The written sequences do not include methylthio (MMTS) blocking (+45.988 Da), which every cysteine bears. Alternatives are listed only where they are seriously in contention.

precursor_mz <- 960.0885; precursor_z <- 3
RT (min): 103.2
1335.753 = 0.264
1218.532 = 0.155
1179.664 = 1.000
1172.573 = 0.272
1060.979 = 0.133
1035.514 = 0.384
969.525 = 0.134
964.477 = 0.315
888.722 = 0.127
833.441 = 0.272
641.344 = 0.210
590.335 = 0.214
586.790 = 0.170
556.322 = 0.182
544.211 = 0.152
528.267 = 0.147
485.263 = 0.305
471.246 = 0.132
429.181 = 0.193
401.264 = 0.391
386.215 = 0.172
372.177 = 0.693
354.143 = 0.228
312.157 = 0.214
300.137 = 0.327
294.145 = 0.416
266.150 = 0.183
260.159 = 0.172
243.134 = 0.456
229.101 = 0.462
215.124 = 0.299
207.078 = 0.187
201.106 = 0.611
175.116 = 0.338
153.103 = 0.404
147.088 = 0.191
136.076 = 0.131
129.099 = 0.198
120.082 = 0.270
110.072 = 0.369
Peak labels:
mz,ion
110.072,imm H
120.082,imm F
175.116,y1
294.145,b3-H2O
300.137,internal-PMA
312.157,b3
429.181,internal-PMAE
471.246,internal-EDII
544.211,internal-PMAED
586.790,y10²⁺
833.441,y7
888.722,y23³⁺
964.477,y8
1035.514,y9
1060.979,y18²⁺
1172.573,y10
1218.532,y21²⁺
Proposed peptide: [Acetyl]-ATPMAEDSNFEDDQLHAMSTEDIIR
Posterior probability: 90%
Modifications: acetylation on the N-terminus | Calculated mass: 2877.2433 Da | Precursor mass error: +0.1 ppm | Matched intensity: 37% | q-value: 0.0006 | Neutral mass: 2877.244 Da

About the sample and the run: Taxonomy: Solanum tuberosum. The study compares tuber proteomes of potato cultivars and diploid Solanum hybrid clones that are highly resistant or susceptible to the soft-rot bacterium Dickeya solani. Tubers were wounded and inoculated with bacteria, mock-inoculated with water, or left intact, and sampled 8 hours later for label-free proteomics. The sample: material: tuber tissue. For digestion, trypsin was used. Instrument = Q Exactive.